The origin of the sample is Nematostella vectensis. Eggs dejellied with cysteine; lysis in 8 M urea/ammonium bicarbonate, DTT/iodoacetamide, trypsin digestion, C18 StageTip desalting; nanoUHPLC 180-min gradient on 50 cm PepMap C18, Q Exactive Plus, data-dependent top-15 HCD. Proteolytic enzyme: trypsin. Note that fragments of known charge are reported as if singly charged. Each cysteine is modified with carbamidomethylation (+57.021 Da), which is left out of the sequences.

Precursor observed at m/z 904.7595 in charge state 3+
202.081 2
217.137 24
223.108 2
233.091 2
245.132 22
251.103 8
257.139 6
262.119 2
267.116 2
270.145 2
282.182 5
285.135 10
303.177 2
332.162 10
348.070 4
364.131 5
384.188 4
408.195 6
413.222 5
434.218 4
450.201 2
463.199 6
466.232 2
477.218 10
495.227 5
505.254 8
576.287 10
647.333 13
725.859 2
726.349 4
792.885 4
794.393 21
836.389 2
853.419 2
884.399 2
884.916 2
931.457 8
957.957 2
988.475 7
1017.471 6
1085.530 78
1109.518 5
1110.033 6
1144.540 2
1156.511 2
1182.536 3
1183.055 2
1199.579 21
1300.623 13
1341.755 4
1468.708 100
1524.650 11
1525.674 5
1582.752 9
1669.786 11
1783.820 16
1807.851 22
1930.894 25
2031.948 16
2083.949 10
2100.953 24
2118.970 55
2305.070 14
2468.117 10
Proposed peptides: {"LMYSVSTFNSNPATNPGHFAAAMQR": "high"}
Elemental formula: C118H178N34O36S2; Theoretical neutral mass: 2711.2584 Da; Cleavages seen: 21 of 24; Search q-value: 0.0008; From protein: Choline/carnitine acyltransferase domain-containing protein (NEMVEDRAFT_v1g95805, A7RW65); Protein positions: 567-591; Taxon: Nematostella vectensis
Matched peaks:
202.081 → NS internal
217.137 → a2
223.108 → YS-28 internal
233.091 → YS-18 internal
245.132 → b2
251.103 → YS internal
257.139 → HF-28 internal
262.119 → FN internal
270.145 → PAT internal
285.135 → HF internal
303.177 → y2
384.188 → NPAT internal
408.195 → b3
434.218 → y3
450.201 → STFN internal
466.232 → y8^2+
477.218 → b4-18
495.227 → b4
505.254 → y4
576.287 → y5
647.333 → y6
725.859 → y14-18^2+
726.349 → y14-17^2+
794.393 → y7
931.457 → y8
988.475 → y9
1085.530 → y10
1109.518 → y21^2+
1144.540 → y22-17^2+
1182.536 → y11-17
1199.579 → y11
1300.623 → y12
1468.708 → y14
1582.752 → y15
1669.786 → y16
1783.820 → y17
1930.894 → y18
2031.948 → y19
2100.953 → y20-18
2118.970 → y20
2305.070 → y22
2468.117 → y23